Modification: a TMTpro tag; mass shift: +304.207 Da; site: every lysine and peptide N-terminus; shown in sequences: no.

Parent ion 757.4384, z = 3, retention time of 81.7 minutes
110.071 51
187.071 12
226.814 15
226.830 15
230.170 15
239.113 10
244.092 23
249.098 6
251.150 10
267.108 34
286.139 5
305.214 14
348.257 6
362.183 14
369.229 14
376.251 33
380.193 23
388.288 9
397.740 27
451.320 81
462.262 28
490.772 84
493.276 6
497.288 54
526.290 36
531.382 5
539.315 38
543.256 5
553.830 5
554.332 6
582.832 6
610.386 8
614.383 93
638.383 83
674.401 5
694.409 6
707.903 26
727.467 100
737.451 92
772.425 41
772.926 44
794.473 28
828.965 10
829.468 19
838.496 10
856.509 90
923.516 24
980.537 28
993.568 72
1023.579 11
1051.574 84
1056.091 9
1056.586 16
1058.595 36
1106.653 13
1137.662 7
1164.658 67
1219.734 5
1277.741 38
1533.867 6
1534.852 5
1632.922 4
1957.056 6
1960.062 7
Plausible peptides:
  AYVVGEGALIHELYK (prob. 0.99)
PTMs: only the fixed ones | Molecular formula: C94[13C]14H170N20[15N]4O28 | Calculated monoisotopic mass: 2269.2967 Da | Precursor error: -1.5 ppm | Backbone bonds with an ion: 14 of 14 | Precursor neutral mass: 2269.293 Da
Annotation: 451.320 is y1 | 614.383 is y2 | 727.467 is y3 | 856.509 is y4 | 993.568 is y5 | 497.288 is y5(2+) | 1106.653 is y6 | 553.830 is y6(2+) | 1219.734 is y7 | 674.401 is y9(2+) | 1533.867 is y11 | 1632.922 is y12 | 376.251 is b1 | 539.315 is b2 | 638.383 is b3 | 737.451 is b4 | 794.473 is b5 | 923.516 is b6 | 980.537 is b7 | 1051.574 is b8 | 1164.658 is b9 | 1277.741 is b10 | 707.903 is b11(2+) | 772.425 is b12(2+) | 828.965 is b13(2+) | 838.496 is y4-H2O | 348.257 is a1 | 610.386 is a3 | 1023.579 is a8 | 187.071 is int(GE) | 239.113 is int(HE-CO) | 244.092 is int(GEG) | 249.098 is int(HE-H2O) | 251.150 is int(IH) | 267.108 is int(HE) | 286.139 is int(VGE) | 362.183 is int(IHE-H2O) | 380.193 is int(IHE) | 493.276 is int(LIHE) | 543.256 is int(HELY) | 110.071 is H immonium | 305.214 is intact tag | 554.332 is y6(2+) isotope | 772.926 is b12(2+) isotope | 829.468 is b13(2+) isotope

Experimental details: Digestion was done with trypsin. Instrument = Orbitrap Fusion Lumos.